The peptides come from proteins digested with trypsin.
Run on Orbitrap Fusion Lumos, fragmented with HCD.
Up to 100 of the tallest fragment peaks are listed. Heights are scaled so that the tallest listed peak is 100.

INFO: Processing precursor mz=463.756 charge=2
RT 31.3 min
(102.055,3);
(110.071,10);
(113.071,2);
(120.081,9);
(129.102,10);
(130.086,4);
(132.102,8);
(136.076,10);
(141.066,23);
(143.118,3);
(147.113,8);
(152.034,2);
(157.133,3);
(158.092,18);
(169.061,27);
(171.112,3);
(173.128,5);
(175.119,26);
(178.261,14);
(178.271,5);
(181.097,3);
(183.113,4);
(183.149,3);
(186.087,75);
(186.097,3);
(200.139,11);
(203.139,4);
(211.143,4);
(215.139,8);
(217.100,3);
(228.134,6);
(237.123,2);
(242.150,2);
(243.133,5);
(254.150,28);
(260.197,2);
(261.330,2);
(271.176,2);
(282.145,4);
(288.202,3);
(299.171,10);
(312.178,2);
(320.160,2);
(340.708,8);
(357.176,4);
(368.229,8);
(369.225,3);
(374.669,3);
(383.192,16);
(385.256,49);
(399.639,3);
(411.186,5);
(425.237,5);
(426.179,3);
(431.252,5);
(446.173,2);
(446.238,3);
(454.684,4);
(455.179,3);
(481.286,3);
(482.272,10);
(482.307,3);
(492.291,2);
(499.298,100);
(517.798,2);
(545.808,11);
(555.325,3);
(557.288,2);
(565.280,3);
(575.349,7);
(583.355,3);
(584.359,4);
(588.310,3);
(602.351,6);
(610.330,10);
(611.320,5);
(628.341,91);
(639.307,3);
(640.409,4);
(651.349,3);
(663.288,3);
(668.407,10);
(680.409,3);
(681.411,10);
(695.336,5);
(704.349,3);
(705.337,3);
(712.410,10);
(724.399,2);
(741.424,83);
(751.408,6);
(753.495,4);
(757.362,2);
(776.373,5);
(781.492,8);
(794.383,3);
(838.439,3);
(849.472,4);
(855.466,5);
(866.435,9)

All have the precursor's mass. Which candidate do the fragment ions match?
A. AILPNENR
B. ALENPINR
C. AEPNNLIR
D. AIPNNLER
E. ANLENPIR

The peptide is ANLENPIR (E).

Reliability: 0.99
Identified fragments: y4 499.298, y5 628.341, y6 741.424, b2 186.087, y3 385.256, b2-NH3 169.061, y1 175.119, a2 158.092, internal NL-CO 200.139, b3 299.171, y5-H2O 610.330, y4-NH3 482.272, internal LE-CO 215.139, y3-NH3 368.229, internal NL 228.134, y5-NH3 611.320, y7 855.466, internal LE 243.133, b4-NH3 411.186, internal NLE 357.176, internal PI 211.143, b3-NH3 282.145, immonium E 102.055, y7-NH3 838.439, b6 639.307, internal PI-CO 183.149, y2 288.202, y4-H2O 481.286, a3 271.176, y6-NH3 724.399